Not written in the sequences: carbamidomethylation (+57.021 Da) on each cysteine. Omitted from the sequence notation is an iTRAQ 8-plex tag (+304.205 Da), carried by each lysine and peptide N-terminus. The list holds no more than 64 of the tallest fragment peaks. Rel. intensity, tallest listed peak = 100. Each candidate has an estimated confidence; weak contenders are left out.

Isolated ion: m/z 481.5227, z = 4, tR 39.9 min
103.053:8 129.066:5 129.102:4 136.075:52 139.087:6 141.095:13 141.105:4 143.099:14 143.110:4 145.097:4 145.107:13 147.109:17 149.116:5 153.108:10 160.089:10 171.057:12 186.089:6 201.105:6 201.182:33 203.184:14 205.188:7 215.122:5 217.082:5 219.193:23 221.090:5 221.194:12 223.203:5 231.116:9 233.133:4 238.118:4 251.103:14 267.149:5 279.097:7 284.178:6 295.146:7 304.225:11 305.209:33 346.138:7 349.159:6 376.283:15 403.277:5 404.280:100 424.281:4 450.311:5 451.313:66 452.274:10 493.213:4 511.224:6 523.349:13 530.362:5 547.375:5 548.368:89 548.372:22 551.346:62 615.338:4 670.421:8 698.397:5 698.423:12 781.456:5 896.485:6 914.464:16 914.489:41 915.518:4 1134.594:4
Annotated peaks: 451.313 -> y1; 548.372 -> y2; 404.280 -> b1; 551.346 -> b2; 698.423 -> b3; 914.489 -> b5; 1134.594 -> b7; 530.362 -> y2-18; 781.456 -> b4-18; 896.485 -> b5-18; 376.283 -> a1; 523.349 -> a2; 670.421 -> a3; 186.089 -> internal GQ; 217.082 -> internal TD; 221.090 -> internal YG; 251.103 -> internal DY-28; 279.097 -> internal DY; 136.075 -> imm. Y; 305.209 -> cleaved tag
Assignment: VFFTDYGQIPK
Assignment confidence: firm
PTMs: only the fixed ones; Calculated monoisotopic mass: 1922.0763 Da; Error: -7.6 ppm; Cleavages seen: 7 of 10; Protein match: Prolow-density lipoprotein receptor-related protein 1 (Lrp1, Q91ZX7); Protein positions: 338-348; Species: Mus musculus; Precursor neutral mass: 1922.062 Da

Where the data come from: Biological source: Mus musculus. Digestion: trypsin. The spectra were recorded on TripleTOF 5600.